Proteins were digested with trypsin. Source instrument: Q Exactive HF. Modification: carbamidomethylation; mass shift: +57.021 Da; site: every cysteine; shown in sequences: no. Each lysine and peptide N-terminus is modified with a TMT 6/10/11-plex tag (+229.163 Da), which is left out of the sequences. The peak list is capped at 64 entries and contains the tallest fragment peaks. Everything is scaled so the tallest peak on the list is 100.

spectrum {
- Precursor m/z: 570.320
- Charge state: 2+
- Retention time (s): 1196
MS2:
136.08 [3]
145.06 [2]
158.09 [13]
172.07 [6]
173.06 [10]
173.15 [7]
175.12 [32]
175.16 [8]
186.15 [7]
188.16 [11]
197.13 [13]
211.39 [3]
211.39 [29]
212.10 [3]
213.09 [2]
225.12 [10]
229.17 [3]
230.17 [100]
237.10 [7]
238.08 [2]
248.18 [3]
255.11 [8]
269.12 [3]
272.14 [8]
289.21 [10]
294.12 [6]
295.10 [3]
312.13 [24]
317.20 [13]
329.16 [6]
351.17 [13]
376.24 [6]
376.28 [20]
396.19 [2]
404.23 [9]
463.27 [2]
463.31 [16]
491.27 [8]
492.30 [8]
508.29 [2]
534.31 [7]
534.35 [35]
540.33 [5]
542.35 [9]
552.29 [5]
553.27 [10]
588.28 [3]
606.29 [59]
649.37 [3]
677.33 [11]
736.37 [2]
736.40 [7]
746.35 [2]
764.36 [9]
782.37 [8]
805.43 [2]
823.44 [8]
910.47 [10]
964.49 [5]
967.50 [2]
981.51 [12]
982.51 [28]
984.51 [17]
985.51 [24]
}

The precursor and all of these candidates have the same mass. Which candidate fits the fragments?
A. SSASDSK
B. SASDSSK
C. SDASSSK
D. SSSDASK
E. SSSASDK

The answer is D. b and y ions matched: 8 for A, 6 for B, 6 for C, 12 for D and 8 for E.

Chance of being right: 99%
Marked peaks:
* 230.17 = whole tag
* 606.29 = b_4
* 534.35 = y_3
* 376.28 = y_1
* 463.31 = y_2
* 317.20 = b_1
* 677.33 = b_5
* 289.21 = a_1
* 404.23 = b_2
* 764.36 = b_6
* 823.44 = y_6
* 491.27 = b_3
* 736.40 = y_5
* 376.24 = a_2
* 649.37 = y_4
* 588.28 = b_4-H2O
* 463.27 = a_3
* 736.37 = a_6
* 746.35 = b_6-H2O
* 805.43 = y_6-H2O